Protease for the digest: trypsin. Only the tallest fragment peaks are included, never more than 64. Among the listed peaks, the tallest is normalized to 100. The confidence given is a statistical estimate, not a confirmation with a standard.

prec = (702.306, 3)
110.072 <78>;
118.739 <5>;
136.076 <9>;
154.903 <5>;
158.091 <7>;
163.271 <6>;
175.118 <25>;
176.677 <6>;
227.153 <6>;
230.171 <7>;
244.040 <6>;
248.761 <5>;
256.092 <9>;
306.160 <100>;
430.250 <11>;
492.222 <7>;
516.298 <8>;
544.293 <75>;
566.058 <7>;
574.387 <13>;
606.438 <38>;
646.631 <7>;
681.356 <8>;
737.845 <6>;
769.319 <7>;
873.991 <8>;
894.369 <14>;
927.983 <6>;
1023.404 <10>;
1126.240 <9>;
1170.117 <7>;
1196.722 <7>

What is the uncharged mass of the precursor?
2103.896 Da, which is the difference m/z − 1.00728 multiplied by 3.

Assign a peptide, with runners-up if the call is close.
[TMT6plex]-EANHSEGQEGSEEADMR
Reliability: very strong
Also possible: none found

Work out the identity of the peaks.
ion	m/z
y1	175.118
y2	306.160
y4	492.222
y8	894.369
y9	1023.404
b2	430.250
b3	544.293
b4	681.356
y1-NH3	158.091
a3	516.298
immonium H	110.072
whole tag	230.171

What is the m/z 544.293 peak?
It is b3 at m/z 544.293: the first 3 residues (EAN), charge 1+.